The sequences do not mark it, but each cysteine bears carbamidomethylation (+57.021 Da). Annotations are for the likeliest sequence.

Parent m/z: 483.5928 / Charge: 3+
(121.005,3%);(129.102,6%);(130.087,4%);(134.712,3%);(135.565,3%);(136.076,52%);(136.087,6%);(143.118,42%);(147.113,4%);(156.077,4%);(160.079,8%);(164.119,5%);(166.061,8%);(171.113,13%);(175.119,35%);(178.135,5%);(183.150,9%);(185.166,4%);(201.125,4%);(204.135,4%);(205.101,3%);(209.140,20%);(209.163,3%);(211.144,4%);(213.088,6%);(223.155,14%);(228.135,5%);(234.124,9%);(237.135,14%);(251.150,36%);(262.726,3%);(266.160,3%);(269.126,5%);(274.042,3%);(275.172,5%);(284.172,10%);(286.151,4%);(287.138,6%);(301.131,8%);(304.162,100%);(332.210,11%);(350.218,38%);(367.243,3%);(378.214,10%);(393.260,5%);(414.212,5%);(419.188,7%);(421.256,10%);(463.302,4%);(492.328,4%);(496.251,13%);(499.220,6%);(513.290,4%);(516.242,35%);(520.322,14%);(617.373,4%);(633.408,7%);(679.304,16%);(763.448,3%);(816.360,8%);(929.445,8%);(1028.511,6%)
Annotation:
* 175.119 = y1 +R
* 304.162 = y2 +E
* 419.188 = y3 +D
* 516.242 = y4 +P
* 679.304 = y5 +Y
* 816.360 = y6 +H
* 929.445 = y7 +L
* 1028.511 = y8 +V
* 171.113 = b2 +AV
* 421.256 = b4 +LH
* 520.322 = b5 +V
* 633.408 = b6 +L
* 286.151 = y2-H2O
* 287.138 = y2-NH3
* 499.220 = y4-NH3
* 143.118 = a2
* 393.260 = a4
* 492.328 = a5
* 209.140 = int(HV-CO)
* 213.088 = int(PD)
* 223.155 = int(LH-CO)
* 237.135 = int(HV)
* 251.150 = int(LH)
* 301.131 = int(HY)
* 350.218 = int(VLH)
* 414.212 = int(LHY)
* 463.302 = int(LHVL)
* 136.076 = imm. Y
Match: AVLHVLHYPDER
Chance of being right: 99%
Calculated mass: 1447.7572 Da | Precursor error: -0.4 ppm | Matched intensity: 74% | Backbone bonds with an ion: 9 of 11 | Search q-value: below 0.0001 | Source protein: Peptide deformylase (fms, B4F1L7) | Protein's organism: Proteus mirabilis

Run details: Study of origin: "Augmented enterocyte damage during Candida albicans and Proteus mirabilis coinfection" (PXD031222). The study's record names Candida albicans and Proteus mirabilis HI4320. The sample: strain: HI4320; medium: KBM cell culture medium; treatment: none (unconditioned medium); time: 5 h. Digest: trypsin. Acquisition instrument: Q Exactive HF.